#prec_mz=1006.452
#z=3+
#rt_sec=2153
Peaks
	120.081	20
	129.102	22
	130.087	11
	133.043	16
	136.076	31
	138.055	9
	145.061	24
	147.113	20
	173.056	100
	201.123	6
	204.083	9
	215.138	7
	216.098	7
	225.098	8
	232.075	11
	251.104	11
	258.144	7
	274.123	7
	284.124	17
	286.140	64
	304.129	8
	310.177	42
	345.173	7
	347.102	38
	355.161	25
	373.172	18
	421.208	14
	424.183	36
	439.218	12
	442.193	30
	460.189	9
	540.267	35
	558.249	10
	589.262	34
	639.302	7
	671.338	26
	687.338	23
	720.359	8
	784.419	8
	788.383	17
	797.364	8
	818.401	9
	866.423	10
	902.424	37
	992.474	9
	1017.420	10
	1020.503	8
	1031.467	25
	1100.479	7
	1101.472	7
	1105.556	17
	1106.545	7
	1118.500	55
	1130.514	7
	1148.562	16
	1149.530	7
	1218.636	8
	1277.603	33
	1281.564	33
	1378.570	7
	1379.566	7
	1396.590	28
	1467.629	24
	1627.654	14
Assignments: {"y1": 147.113, "y2": 310.177, "y3": 439.218, "y4": 540.267, "y5": 687.338, "y6": 788.383, "y7": 902.424, "y8": 1031.467, "y9": 1118.500, "y10": 1281.564, "y11": 1396.590, "y12": 1467.629, "y13": 1627.654, "b1": 173.056, "b2": 286.140, "b3": 373.172, "b6": 720.359, "b9": 1020.503, "b10": 1148.562, "b11": 1277.603, "b11++": 639.302, "y1-H2O": 129.102, "y1-NH3": 130.087, "y3-H2O": 421.208, "y9-NH3": 1101.472, "y11-H2O": 1378.570, "y11-NH3": 1379.566, "b3-H2O": 355.161, "b4-H2O": 442.193, "b5-H2O": 589.262, "a1": 145.061, "a2": 258.144, "internal-LS": 201.123, "internal-NT": 216.098, "internal-C(cam)A": 232.075, "internal-YS": 251.104, "internal-LC(cam)": 274.123, "internal-C(cam)AD": 347.102, "internal-LC(cam)AD": 460.189, "immonium F": 120.081, "immonium C(cam)": 133.043, "immonium Y": 136.076}
ID: (carb)-ELSSFIDKGQELC(cam)ADYSENTFTEYK
Confidence in the match: 90%
Mods: carbamylation on the N-terminus and carbamidomethylation on C13 | Formula: C131H193N31O49S | Calculated monoisotopic mass: 3016.3284 Da | Share of listed intensity explained: 80% | Bonds covered: 20 of 24 | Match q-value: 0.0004 | Source protein: Vitamin D-binding protein (GC, P02774) | Location: 395-419 | Stretches of unproven order: S4-I6, D7-G9

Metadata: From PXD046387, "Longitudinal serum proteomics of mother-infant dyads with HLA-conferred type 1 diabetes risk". Sample organism: Homo sapiens. Sample conditions: material: serum; clinical group: HLA-conferred type 1 diabetes risk. Proteolytic enzyme: trypsin. Setup: Q Exactive HF, HCD.